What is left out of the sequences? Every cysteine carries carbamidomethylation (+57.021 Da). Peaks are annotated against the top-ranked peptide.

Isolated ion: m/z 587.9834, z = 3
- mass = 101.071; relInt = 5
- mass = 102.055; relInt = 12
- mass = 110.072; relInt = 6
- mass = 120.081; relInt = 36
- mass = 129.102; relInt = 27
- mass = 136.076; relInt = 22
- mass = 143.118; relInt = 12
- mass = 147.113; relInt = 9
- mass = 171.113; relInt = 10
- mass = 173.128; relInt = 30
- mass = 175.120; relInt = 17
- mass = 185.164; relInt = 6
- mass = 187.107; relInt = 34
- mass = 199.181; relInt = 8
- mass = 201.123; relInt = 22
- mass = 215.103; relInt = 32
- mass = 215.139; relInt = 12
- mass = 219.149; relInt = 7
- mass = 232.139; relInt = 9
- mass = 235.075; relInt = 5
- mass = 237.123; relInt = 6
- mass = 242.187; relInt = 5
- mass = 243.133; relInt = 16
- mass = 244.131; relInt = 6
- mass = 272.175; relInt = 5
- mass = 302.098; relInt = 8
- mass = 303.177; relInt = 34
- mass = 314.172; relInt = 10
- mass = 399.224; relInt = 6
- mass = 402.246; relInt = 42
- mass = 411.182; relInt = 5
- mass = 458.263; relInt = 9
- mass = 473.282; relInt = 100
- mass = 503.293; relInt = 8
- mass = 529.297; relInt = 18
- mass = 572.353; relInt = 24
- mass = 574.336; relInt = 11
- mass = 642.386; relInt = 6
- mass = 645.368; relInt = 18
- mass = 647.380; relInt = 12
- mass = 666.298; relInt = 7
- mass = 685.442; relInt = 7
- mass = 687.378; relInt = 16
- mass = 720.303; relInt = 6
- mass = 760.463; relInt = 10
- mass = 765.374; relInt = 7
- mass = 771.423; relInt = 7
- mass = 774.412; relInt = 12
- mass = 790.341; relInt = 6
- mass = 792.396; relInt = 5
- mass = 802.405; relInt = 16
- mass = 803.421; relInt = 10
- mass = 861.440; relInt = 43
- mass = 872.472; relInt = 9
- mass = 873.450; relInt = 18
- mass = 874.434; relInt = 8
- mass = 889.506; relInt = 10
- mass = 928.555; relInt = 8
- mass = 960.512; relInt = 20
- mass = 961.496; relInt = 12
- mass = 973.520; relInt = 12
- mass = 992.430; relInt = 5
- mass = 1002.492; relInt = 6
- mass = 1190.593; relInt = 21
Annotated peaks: 175.120 = y1, 232.139 = y2, 303.177 = y3, 402.246 = y4, 473.282 = y5, 572.353 = y6, 687.378 = y7, 802.405 = y8, 873.450 = y9, 1002.492 = y10, 242.187 = b2, 647.380 = b5, 760.463 = b6, 889.506 = b7, 1190.593 = b10, 872.472 = b7-NH3, 302.098 = ADD internal, 102.055 = imm(E), 136.076 = imm(Y)
Putative peptide: IKELYLEADDVAVAGR (0.99)
Mods: none
Formula: C78H128N20O26
Calculated mass: 1760.9309 Da
Error: -1.4 ppm
Matched intensity: 41%
Bonds covered: 12 of 15
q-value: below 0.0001
Measured neutral mass: 1760.928 Da
Stretches of unproven order: I1-K2, E3-Y5
Another precursor seems to contribute: DVVSEAASQLR (2+, m/z 587.81): 215.103 = b2, 314.172 = b3, 503.293 = y4, 574.336 = y5, 645.368 = y6, 774.412 = y7, 861.440 = y8, 960.512 = y9

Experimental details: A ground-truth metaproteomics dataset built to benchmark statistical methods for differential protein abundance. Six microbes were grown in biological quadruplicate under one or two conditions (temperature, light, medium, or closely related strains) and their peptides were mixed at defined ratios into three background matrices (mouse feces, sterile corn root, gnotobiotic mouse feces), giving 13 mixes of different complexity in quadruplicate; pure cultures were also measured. For digestion, trypsin was used. The measurements used Orbitrap Exploris 480 as the mass spectrometer and HCD for fragmentation.